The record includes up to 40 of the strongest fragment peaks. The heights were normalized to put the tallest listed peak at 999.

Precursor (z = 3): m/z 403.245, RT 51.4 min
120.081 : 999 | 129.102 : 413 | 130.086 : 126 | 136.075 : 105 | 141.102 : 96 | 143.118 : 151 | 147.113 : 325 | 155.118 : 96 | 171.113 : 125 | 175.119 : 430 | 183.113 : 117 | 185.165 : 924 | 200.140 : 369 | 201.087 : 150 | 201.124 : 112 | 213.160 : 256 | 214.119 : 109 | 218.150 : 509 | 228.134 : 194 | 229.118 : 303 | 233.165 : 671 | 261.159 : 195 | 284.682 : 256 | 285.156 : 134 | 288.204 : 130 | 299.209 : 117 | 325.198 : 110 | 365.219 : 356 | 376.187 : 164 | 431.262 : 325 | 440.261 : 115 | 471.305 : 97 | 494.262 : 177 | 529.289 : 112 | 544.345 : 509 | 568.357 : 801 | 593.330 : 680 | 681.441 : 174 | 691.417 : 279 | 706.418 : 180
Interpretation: NLEAVLPARPK (prob. 0.99)
PTMs: none
Calculated mass: 1206.7085 Da
Explained intensity: 25%
Source protein: Uncharacterized protein (LOC101252869, A0A3Q7FZ14)
Protein positions: 352-362
Organism: Solanum lycopersicum
Precursor neutral mass: 1206.713 Da
Order taken from the database: N1-L2, E3-V5, A8-P10
Marked peaks: 129.10 -> y1-H2O | 130.09 -> y1-NH3 | 147.11 -> y1 | 200.14 -> a2 | 228.13 -> b2 | 284.68 -> y5^2+ | 325.20 -> PAR internal | 471.31 -> y4 | 568.36 -> y5 | 681.44 -> y6

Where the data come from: Sample species: Solanum lycopersicum. The peptides come from proteins digested with trypsin. MS used: Q Exactive.